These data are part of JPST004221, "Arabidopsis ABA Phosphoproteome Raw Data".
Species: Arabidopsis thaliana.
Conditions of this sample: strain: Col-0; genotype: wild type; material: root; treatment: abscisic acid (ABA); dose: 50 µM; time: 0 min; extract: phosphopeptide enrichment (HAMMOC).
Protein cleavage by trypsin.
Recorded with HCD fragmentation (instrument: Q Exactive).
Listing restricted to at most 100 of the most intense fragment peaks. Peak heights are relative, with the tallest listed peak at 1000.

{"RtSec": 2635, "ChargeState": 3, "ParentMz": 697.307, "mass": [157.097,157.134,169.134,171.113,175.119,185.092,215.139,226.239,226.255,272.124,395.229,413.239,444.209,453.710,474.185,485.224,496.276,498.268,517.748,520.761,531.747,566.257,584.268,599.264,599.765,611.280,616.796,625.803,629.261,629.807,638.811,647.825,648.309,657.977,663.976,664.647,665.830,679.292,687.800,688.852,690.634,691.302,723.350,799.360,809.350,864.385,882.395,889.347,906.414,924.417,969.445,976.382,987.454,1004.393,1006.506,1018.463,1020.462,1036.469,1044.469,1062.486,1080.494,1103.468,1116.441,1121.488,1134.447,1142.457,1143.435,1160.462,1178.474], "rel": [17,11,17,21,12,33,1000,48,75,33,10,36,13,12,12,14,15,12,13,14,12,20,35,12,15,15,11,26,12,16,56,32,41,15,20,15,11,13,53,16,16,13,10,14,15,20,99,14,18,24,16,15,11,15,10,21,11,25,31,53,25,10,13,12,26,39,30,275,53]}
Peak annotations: 175.119 [y1], 723.350 [y6], 474.185 [y8++], 1004.393 [y9], 1103.468 [y10], 1160.462 [y11], 171.113 [b2], 498.268 [b7], 987.454 [b14], 906.414 [y9-H3PO4], 453.710 [y9-H3PO4++], 1062.486 [y11-H3PO4], 1142.457 [y11-H2O], 1143.435 [y11-NH3], 531.747 [y11-H3PO4++], 969.445 [b14-H2O], 664.647 [parent-H3PO4+++], 691.302 [parent-H2O+++]
First choice: LGGGGGVSSGGGSGVGS(ph)GSSNM(ox)LR
Conf.: fair
Other candidates: LGGGGGVSSGGGSGVGSGSS(ph)NM(ox)LR [speculative]; LGGGGGVSSGGGSGVGSGS(ph)SNM(ox)LR [speculative]
Measured neutral mass: 2088.899 Da